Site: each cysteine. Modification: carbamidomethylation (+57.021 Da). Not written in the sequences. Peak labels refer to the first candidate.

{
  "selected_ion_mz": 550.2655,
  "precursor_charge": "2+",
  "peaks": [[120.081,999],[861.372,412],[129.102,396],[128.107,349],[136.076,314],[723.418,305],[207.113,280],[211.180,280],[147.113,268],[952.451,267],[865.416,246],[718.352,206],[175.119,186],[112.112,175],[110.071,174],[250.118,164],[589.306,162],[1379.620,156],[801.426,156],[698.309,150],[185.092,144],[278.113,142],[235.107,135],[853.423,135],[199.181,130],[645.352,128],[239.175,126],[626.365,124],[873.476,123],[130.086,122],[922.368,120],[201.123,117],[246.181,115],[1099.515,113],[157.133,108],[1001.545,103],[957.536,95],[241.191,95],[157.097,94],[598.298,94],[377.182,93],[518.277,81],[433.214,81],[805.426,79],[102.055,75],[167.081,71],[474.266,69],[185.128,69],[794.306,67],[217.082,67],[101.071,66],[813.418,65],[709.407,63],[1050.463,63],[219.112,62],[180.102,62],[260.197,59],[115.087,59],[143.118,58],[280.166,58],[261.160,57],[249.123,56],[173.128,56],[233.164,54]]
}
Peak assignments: 102.06 (immonium E); 110.07 (immonium H); 120.08 (immonium F); 129.10 (y_1-18); 130.09 (y_1-17); 147.11 (y_1); 207.11 (a_2); 235.11 (b_2); 433.21 (y_7^2); 518.28 (y_4); 589.31 (y_5); 718.35 (y_6); 865.42 (y_7); 952.45 (y_8); 1099.52 (prec)
Rank 1: FSFEAFSHK - 99%
PTMs: none
Molecular formula: C53H70N12O14
Bonds covered: 6 of 8
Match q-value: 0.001

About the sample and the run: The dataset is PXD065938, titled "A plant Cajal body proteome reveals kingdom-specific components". The origin of the sample is Nicotiana benthamiana. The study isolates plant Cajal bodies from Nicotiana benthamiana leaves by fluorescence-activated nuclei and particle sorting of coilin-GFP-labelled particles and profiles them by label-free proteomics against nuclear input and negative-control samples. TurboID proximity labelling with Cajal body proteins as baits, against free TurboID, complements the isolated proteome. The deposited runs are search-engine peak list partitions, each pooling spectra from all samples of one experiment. Recorded for this sample: material: leaf nuclear fractions and isolated Cajal bodies; extract: fluorescence-activated sorted nuclei and particles, crosslink reversed; method: label-free, Orbitrap Exploris 480, top20 HCD; pooled peak list. Digest: trypsin. The peak lists were processed by MaxQuant, which moves fragments of known charge to their 1+ m/z.